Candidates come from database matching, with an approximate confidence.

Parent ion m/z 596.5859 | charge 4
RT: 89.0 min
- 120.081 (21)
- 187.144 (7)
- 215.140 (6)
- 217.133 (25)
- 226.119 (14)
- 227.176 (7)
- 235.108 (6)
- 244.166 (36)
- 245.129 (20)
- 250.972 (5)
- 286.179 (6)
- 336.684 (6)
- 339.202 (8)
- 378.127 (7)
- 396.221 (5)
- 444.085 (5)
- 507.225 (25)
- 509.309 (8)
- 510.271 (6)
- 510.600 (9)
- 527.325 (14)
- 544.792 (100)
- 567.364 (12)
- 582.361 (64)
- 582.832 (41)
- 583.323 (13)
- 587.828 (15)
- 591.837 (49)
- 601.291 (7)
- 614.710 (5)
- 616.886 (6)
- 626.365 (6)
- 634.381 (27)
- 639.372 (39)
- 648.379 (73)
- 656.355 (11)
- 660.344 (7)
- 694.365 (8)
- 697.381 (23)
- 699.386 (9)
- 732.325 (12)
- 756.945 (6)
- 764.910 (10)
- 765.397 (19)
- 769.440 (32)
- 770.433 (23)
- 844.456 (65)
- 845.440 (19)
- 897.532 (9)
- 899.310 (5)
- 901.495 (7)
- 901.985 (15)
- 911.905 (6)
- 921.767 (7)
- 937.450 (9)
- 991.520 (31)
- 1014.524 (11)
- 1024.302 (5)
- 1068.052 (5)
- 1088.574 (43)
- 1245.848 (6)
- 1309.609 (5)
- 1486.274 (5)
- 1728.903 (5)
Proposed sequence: GRVM[Oxidation]PVLKSPTIPFFDPQIPK
How sure: 0.99
Modifications: oxidation on M4
Molecular formula: C112H179N27O28S
Monoisotopic mass: 2382.3134 Da
Share of listed intensity explained: 69%
Backbone bonds with an ion: 10 of 20
Source protein: Beta-casein (CSN2, P05814)
Organism: Homo sapiens
Observed mass: 2382.314 Da
Order taken from the database: G1-V6, S9-T11, P17-I19, P20-K21
Fragment assignments:
244.166	y2
582.361	y5
697.381	y6
844.456	y7
991.520	y8
1088.574	y9
544.792	y9^2
656.355	b6
769.440	b7
897.532	b8
591.837	b11^2
648.379	b12^2
770.433	b14^2
582.832	b11-18^2
583.323	b11-17^2
639.372	b12-18^2
187.144	TI-28 internal
215.140	TI internal
217.133	PF-28 internal
226.119	PQ internal
245.129	PF internal
339.202	PQI internal
507.225	PFFD internal
120.081	imm F

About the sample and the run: Sample origin: Homo sapiens. Digestion protease: trypsin. Fragment ions were generated by HCD.